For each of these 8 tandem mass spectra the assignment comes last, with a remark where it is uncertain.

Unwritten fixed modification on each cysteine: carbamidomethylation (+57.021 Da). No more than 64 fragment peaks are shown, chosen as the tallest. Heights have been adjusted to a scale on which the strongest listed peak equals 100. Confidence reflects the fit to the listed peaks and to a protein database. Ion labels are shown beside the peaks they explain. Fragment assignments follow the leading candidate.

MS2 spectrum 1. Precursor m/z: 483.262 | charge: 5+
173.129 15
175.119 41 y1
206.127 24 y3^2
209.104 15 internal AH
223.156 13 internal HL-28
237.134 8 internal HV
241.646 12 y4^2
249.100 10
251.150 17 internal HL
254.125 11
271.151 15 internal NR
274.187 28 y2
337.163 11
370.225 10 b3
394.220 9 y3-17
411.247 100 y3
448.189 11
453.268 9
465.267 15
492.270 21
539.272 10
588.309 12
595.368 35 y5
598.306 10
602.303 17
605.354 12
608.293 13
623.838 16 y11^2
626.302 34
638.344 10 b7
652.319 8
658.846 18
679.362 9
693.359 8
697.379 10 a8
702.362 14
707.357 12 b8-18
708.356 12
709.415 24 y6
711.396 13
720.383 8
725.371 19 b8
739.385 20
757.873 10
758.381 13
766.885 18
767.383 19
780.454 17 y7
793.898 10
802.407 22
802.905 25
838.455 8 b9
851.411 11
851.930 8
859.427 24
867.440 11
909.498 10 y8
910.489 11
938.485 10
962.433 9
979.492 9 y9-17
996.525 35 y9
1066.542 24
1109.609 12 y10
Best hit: VNRPGGGSLQ(+0.98)AKHLSEANIAHVR, probability 0.75 / VNRPGGGSLQAKHLSEANIAHVR with an M+1 precursor, probability 0.15
Deamidation and a 13C precursor both add about 1 Da.
Observed mass: 2411.274 Da

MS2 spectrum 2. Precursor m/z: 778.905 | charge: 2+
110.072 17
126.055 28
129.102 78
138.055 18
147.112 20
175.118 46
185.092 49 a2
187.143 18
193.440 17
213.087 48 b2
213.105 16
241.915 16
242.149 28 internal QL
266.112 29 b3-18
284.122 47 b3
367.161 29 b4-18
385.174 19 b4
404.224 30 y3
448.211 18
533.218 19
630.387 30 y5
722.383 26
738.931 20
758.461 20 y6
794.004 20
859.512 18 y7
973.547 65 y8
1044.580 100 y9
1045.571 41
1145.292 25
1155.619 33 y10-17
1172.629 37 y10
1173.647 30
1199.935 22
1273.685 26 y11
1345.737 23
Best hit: DPATQANTQLLQSR(+14.02), probability 0.70
Observed mass: 1555.795 Da

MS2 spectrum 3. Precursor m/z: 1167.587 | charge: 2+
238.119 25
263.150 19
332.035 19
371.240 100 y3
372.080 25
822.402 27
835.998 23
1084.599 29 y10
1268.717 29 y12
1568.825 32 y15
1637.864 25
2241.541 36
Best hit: ATPSASSYNADAIEVLSGLDPVR with an M+1 precursor, probability 0.60
Observed mass: 2333.159 Da (M+1 peak)

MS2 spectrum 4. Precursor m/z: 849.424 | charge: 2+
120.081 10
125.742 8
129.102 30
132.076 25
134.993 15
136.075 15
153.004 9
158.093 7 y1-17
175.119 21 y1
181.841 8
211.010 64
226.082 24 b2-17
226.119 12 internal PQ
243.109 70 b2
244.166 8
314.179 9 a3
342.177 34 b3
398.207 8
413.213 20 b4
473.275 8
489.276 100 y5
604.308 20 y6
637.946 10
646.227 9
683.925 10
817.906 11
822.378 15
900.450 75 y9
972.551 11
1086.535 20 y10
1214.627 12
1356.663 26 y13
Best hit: NQVAAQWPQAN(+0.98)GSLGR, probability 0.99
Modified residues: deamidation on N11
Chemical formula: C72H112N24O24
Observed mass: 1696.833 Da

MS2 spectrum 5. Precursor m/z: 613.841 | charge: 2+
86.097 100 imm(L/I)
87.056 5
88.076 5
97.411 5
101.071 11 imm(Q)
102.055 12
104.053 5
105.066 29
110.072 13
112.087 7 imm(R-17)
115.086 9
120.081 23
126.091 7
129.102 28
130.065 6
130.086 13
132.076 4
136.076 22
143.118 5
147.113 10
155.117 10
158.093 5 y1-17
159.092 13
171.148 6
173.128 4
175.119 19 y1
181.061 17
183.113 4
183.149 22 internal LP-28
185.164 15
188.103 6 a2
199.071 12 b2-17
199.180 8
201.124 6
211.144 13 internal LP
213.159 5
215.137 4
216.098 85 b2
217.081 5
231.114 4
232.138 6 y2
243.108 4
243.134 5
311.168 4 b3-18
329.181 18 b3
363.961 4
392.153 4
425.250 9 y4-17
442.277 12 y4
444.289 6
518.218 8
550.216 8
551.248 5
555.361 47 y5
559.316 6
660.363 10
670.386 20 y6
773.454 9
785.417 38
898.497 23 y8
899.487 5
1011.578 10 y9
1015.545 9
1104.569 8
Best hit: SQIIN(+0.98)DLPLGR, probability 0.99
Modified residues: deamidation on N5
Chemical formula: C53H91N15O18
Observed mass: 1225.667 Da

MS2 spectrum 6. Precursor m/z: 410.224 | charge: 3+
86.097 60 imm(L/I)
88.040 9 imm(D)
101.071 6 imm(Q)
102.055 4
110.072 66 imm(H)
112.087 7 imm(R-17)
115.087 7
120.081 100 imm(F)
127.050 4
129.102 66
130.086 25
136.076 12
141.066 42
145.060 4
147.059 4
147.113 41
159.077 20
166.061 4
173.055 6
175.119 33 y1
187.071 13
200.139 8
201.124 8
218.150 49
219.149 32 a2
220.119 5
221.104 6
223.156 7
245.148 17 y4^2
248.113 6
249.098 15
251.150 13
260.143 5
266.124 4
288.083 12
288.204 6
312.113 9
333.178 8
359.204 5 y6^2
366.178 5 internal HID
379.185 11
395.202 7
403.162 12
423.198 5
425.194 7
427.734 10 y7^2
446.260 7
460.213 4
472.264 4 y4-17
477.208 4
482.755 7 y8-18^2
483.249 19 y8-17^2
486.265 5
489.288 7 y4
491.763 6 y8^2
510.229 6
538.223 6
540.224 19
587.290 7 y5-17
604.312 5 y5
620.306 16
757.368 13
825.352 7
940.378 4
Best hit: FVQHIDTGRR, probability 0.99
Modified residues: none
Chemical formula: C53H85N19O15
Observed mass: 1227.650 Da

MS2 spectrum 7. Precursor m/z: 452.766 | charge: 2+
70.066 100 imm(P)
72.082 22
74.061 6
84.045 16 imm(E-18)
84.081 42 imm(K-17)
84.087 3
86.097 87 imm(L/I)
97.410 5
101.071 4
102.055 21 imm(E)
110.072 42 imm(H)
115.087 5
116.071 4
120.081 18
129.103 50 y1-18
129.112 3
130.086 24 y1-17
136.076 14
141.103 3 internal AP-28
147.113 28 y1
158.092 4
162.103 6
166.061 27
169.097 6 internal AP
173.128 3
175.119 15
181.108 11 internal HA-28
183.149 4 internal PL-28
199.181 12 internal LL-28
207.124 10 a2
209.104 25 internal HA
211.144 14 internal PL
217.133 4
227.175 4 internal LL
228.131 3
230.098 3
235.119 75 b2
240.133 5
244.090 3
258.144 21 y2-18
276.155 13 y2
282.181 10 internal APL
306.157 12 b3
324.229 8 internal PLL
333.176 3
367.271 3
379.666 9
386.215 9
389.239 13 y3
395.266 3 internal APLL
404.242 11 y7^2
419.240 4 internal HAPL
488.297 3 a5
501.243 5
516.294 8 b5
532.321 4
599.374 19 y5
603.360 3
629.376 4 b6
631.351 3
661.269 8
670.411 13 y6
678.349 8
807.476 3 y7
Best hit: PHAPLLEK, probability 0.99
Modified residues: none
Chemical formula: C42H69N11O11
Observed mass: 903.517 Da

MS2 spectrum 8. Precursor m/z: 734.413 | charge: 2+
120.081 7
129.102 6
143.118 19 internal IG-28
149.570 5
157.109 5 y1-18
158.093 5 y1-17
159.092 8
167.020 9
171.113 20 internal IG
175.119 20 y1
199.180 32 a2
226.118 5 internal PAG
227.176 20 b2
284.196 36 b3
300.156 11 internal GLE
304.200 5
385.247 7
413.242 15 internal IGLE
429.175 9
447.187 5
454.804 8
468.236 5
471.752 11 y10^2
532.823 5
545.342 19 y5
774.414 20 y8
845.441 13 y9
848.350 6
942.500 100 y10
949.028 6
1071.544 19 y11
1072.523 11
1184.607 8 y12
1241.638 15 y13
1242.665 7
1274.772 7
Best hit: LIGLEPAGGDAIVSR, probability 0.99
Modified residues: none
Chemical formula: C64H110N18O21
Observed mass: 1466.811 Da

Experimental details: For digestion, trypsin was used. Instrument and fragmentation method: Q Exactive, HCD.